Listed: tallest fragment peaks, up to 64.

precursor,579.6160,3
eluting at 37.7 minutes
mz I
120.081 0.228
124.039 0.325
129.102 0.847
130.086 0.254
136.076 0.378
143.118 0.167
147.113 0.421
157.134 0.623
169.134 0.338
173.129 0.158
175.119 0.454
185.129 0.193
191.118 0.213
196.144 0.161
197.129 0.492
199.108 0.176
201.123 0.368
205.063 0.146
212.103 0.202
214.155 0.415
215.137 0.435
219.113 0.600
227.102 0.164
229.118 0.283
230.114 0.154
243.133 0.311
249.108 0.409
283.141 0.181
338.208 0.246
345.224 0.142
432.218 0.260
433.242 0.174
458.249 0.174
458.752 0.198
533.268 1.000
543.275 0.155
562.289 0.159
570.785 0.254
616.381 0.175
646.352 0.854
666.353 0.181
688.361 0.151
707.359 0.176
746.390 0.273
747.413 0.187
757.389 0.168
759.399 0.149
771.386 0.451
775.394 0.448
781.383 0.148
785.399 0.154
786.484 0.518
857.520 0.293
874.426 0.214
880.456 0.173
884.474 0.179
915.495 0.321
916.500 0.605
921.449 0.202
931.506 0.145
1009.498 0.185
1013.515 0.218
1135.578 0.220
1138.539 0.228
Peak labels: [(147.113, "y1 +K"), (781.383, "y6"), (880.456, "y7 +V"), (1009.498, "y8 +E"), (1138.539, "y9 +E"), (185.129, "b2 +AL"), (129.102, "y1-H2O"), (130.086, "y1-NH3"), (432.218, "y7-NH3^2"), (157.134, "a2"), (136.076, "imm. Y")]
Possible sequences:
- ALEADVEEVEYREGK [highly likely]
Mods: none; Theoretical neutral mass: 1735.8265 Da; Bond coverage: 6 of 14; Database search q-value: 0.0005; Order not shown by the fragments: A1-L2, E3-V6, E10-G14
Apparently also in the isolation window: GATAAGLTAAVVR (2+, m/z 579.34): y1 175.119, b3 230.114, y6 616.381, y8 786.484, y9 857.520

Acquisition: Conditions of this sample: organism: Metallosphaera javensis; material: whole cells; treatment: none (host monoculture). Enzyme used for proteolysis: trypsin. The peptide ions were fragmented by HCD; the mass spectrometer was Orbitrap Exploris 480.